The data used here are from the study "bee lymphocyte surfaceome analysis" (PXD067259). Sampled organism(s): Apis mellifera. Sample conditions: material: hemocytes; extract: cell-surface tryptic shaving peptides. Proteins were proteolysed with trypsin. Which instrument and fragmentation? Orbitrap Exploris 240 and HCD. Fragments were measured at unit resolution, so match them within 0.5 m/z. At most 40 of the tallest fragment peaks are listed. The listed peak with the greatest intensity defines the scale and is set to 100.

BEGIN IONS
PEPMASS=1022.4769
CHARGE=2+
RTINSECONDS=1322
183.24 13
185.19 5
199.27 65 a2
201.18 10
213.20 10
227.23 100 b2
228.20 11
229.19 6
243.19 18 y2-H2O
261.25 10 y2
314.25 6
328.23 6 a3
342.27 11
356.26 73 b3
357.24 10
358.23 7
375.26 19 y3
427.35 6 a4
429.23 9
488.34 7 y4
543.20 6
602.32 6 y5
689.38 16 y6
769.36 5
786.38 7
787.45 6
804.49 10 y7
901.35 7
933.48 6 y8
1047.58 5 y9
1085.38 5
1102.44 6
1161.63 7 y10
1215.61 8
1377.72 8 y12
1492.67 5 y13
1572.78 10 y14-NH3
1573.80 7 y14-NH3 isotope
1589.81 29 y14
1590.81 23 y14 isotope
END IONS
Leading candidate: ILEVPDTDNNEDSNINNK
Certainty: 99%
Modified residues: none | Error: -0.0 ppm | Intensity explained: 74% | Organism: Apis mellifera | Neutral mass: 2042.939 Da | Residues the ladder does not order: T7-D8, N17-K18